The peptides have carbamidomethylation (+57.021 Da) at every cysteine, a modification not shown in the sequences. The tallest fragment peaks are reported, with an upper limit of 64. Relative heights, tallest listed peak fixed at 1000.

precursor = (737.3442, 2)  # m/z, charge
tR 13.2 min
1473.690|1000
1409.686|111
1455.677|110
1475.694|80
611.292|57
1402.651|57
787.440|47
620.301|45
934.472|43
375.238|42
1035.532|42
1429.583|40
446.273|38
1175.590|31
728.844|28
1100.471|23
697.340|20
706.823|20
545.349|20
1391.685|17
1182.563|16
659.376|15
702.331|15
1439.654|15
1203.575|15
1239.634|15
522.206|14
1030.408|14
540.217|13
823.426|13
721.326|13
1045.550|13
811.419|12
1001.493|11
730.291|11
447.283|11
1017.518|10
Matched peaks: precursor (1473.690), y11-H2O^2 (611.292), y12 (1402.651), y7 (787.440), y11^2 (620.301), y8 (934.472), y3 (375.238), y9 (1035.532), y4 (446.273), y11-CH4SO (1175.590), precursor-NH3^2 (728.844), y5 (545.349), y10 (1182.563), y6 (659.376), b5-H2O (522.206), b5 (540.217), y9-H2O (1017.518)
Best candidate: AYGM[+15.9949]TM[+15.9949]QNVASIR, confident
Precursor error: -0.9 ppm | Cleavages seen: 10 of 12 | Measured neutral mass: 1472.674 Da | Stretches of unproven order: S11-R13

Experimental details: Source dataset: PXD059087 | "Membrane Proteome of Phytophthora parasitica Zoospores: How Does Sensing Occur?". The sample derives from Phytophthora nicotianae. Recorded for this sample: material: zoospore flagella membrane fraction; time: zoospore stage; medium: V8 liquid medium, then 2% water agar for 7 days, zoospores released in water; extract: membrane-enriched (Mem-PER), SDS-PAGE gel band in-gel tryptic digest. Digestion: trypsin. Note that the instrument was timsTOF Pro.